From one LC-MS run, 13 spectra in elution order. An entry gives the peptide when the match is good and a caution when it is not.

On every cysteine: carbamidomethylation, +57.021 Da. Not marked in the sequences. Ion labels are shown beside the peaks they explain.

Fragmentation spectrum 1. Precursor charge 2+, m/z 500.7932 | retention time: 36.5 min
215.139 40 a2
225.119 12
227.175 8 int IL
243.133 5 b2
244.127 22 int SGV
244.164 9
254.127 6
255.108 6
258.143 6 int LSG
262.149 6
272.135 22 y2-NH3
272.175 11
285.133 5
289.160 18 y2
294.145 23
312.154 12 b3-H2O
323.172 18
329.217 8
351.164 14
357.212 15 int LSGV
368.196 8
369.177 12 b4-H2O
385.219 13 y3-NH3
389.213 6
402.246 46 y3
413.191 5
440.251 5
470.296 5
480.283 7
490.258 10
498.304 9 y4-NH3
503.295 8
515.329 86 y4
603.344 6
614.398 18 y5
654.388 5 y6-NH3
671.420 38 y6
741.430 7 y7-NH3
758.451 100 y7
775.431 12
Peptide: ELSGVILNR
Confidence: very high
Next best: -
Explained intensity: 72%

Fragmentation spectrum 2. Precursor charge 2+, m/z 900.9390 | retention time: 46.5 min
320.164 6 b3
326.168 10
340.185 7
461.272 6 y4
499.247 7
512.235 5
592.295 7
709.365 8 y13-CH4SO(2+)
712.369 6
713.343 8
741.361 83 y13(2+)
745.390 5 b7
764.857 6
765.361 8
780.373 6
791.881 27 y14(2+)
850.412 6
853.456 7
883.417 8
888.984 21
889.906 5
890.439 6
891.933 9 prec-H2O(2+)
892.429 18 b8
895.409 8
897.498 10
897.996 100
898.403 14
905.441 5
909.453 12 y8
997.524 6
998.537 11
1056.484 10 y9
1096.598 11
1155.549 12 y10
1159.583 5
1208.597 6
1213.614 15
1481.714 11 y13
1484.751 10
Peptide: AFTPTQVM(+15.99)GM(+15.99)MLSNLK
Confidence: low
Next best: AFTPTQVM(+15.99)GMM(+15.99)LSNLK [low]

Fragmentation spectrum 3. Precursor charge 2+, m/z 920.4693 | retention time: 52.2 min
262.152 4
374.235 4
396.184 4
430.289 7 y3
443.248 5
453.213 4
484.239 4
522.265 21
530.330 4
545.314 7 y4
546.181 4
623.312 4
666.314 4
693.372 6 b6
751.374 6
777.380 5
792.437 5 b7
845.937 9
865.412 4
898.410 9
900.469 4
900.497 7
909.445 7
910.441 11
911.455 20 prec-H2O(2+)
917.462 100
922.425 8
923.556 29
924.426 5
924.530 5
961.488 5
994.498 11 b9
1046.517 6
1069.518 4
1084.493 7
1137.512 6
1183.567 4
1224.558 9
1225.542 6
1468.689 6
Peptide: (-17.03)-QLLHFAVSDVSDDVRR
Confidence: high
Next best: -
Explained intensity: 15%
Probably mixed in: ATISEIMDLNQTPSYR (2+), giving y4 522.265, y5 623.312, y6 751.374, y7 865.412

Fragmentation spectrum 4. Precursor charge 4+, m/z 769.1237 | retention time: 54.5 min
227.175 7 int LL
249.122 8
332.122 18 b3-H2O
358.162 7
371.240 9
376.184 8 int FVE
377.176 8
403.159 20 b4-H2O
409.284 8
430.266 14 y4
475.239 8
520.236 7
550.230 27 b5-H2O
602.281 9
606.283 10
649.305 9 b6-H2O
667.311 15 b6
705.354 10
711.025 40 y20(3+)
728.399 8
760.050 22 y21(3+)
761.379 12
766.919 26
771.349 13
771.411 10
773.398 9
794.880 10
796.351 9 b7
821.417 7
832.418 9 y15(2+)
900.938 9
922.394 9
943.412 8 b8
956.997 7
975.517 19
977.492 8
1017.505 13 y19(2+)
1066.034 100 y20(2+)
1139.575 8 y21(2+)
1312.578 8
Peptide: EYGAFVEFPGGQQGLLHMSELSHEPVSK
Confidence: low
Next best: -

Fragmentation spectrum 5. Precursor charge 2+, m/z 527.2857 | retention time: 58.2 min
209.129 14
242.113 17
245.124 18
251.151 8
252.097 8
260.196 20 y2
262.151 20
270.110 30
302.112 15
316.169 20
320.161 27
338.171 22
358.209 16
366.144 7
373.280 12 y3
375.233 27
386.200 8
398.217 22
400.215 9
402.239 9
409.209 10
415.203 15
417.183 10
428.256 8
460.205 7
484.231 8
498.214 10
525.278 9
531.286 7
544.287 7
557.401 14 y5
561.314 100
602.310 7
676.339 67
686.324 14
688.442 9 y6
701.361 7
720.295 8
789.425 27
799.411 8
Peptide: DSYMALLLK
Confidence: high
Next best: -
Explained intensity: 8%; Taxon: Arabidopsis thaliana

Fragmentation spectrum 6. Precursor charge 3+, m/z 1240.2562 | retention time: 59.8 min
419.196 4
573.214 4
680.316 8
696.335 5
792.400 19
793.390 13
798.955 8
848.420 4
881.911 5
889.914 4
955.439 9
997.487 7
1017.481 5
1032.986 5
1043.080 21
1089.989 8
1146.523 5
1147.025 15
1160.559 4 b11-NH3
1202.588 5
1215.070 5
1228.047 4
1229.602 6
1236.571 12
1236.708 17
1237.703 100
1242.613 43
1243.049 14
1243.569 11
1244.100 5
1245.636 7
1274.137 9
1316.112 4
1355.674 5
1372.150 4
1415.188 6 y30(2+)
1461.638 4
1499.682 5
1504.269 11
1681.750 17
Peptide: LESGFNELSISSGGGGGYGSGSGFGMISDVDPINTKPK
Confidence: low
Next best: -

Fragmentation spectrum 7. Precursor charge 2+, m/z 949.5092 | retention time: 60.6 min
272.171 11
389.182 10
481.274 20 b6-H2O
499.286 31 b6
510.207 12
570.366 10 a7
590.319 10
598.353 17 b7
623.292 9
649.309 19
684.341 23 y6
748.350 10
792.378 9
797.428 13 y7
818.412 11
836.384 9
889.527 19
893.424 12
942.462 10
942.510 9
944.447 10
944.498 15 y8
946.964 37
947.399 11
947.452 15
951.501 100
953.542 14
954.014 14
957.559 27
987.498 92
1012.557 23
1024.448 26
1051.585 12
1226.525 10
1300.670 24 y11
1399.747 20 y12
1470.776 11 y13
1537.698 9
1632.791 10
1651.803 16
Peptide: GTVVAAVQDLFISEVHGR
Confidence: high
Next best: -
Explained intensity: 24%

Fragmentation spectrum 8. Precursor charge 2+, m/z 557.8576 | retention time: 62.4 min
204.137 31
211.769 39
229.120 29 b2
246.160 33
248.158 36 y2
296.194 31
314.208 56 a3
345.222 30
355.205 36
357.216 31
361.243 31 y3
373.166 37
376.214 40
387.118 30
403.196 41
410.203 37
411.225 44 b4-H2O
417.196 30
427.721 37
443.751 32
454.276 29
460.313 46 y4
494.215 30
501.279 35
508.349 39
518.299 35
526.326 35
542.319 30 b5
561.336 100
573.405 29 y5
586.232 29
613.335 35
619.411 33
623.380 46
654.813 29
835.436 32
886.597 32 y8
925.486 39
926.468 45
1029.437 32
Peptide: IDLSLLVITK
Confidence: very high
Next best: -
Explained intensity: 23%

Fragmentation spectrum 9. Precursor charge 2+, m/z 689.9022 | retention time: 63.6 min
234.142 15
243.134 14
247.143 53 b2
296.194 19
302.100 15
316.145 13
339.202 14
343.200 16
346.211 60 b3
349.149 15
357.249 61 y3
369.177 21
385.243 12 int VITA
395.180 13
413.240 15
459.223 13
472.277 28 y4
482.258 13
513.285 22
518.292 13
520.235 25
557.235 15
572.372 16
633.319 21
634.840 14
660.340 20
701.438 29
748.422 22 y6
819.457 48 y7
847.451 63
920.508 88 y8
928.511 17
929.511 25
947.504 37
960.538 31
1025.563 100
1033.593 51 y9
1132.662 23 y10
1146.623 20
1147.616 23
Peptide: VFVITALYDPLK
Confidence: very high
Next best: -
Explained intensity: 39%

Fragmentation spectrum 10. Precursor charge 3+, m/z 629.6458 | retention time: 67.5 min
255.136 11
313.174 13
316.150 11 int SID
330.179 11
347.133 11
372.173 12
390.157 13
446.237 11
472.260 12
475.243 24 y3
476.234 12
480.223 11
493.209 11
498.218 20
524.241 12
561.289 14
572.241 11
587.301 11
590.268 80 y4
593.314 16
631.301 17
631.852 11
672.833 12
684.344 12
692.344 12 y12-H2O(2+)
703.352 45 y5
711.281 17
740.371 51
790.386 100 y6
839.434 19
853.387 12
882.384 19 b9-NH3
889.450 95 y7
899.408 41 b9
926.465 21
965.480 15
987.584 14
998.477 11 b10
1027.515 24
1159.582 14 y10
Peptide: GLAEDIENGVVSIDWNR
Confidence: high
Next best: -
Explained intensity: 51%

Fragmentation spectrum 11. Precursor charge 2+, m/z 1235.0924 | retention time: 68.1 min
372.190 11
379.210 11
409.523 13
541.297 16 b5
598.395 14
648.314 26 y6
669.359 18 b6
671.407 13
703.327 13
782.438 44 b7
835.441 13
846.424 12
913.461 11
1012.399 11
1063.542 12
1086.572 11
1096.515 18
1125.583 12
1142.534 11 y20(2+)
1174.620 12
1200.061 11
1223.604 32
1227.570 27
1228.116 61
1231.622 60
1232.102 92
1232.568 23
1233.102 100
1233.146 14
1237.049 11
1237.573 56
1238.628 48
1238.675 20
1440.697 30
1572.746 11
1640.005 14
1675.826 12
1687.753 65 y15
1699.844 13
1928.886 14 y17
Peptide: NAIELQLPSYMDGLEFGM(+15.99)TPAR
Confidence: low
Next best: -

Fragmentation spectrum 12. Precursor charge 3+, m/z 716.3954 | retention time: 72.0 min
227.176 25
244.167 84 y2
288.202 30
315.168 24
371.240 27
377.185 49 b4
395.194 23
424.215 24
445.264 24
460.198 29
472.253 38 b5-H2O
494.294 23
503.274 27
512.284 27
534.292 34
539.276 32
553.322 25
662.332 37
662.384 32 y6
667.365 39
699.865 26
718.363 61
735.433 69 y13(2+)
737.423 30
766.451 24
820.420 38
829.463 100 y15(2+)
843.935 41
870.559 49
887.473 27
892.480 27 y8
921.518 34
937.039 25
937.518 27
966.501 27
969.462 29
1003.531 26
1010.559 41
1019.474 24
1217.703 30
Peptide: GAFTLSTIHTLLTEAFTVPK
Confidence: high
Next best: -
Explained intensity: 28%

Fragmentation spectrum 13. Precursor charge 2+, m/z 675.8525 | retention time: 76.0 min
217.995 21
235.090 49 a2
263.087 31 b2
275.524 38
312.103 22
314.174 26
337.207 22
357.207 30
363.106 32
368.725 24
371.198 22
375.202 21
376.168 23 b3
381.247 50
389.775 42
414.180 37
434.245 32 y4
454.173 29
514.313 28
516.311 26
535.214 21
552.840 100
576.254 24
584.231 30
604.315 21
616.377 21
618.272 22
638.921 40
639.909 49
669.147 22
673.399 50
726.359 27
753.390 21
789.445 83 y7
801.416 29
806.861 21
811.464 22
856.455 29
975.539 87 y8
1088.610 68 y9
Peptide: MMIWELLGVMK
Confidence: high
Next best: -
Explained intensity: 27%

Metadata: Sample source (organism): Arabidopsis thaliana. Conditions of this sample: extract: IgG bead affinity purification, in-gel tryptic digest. The protease here was trypsin. MS used: maXis.